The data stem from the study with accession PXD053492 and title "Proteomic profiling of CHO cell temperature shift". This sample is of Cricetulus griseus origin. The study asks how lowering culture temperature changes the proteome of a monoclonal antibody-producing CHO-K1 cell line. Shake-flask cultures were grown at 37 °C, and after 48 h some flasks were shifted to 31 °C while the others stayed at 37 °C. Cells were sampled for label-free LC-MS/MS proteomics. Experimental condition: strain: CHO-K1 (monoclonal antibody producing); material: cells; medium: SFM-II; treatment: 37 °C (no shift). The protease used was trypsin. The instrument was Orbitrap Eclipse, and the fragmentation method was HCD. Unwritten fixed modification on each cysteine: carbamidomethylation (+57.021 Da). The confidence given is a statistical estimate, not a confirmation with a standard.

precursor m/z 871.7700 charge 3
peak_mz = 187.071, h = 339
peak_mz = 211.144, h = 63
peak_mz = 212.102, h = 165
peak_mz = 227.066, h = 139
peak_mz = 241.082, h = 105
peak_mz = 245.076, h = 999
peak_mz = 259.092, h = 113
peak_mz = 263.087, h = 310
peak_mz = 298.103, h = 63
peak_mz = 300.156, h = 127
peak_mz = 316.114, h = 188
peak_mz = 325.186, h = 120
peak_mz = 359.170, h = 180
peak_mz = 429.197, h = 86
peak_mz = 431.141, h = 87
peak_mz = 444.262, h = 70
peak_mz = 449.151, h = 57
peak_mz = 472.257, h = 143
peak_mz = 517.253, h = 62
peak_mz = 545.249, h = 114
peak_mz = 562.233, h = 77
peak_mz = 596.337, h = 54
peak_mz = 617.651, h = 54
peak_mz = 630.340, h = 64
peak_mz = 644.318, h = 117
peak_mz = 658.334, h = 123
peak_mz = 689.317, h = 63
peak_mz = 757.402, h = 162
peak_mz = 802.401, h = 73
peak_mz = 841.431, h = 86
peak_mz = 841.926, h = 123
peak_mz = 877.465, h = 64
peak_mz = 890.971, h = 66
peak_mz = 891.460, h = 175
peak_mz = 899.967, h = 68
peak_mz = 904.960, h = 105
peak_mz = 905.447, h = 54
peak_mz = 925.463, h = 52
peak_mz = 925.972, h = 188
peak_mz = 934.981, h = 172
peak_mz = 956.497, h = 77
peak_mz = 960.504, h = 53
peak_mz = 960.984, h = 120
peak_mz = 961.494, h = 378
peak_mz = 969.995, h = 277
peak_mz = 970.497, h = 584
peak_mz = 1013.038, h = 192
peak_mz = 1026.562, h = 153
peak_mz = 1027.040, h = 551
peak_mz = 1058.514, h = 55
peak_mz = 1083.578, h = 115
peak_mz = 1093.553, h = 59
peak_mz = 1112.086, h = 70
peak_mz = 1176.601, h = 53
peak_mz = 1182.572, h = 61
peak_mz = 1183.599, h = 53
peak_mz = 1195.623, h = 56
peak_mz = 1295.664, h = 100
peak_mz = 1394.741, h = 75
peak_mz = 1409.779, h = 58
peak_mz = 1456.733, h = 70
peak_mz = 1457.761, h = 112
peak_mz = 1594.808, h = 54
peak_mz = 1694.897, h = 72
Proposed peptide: IPNFWVTTFVNHPQVSALLGEED, 99%
Theoretical neutral mass: 2612.2911 Da
Share of listed intensity explained: 53%
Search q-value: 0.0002
Measured neutral mass: 2612.288 Da
Specificity: one end was not made by the enzyme
Order not shown by the fragments: I1-P2, T7-H12, P13-Q14, V15-A17, G20-E21, E22-D23
Fragment assignments:
- 211.144: b2
- 245.076: y2-H2O
- 263.087: y2
- 298.103: internal-GEE-H2O
- 300.156: internal-LGE
- 316.114: internal-GEE
- 325.186: b3
- 359.170: internal-PNF
- 429.197: internal-LGEE
- 431.141: y4-H2O
- 444.262: a4
- 449.151: y4
- 472.257: b4
- 545.249: internal-PNFW
- 562.233: y5
- 596.337: internal-PQVSAL
- 630.340: a5
- 644.318: internal-PNFWV
- 658.334: b5
- 757.402: b6
- 841.431: b14++
- 841.926: b14++ M+1
- 925.463: b16-H2O++
- 925.972: b16-NH3++
- 960.984: b17-H2O++
- 969.995: b17++
- 970.497: b17++ M+1
- 1456.733: b12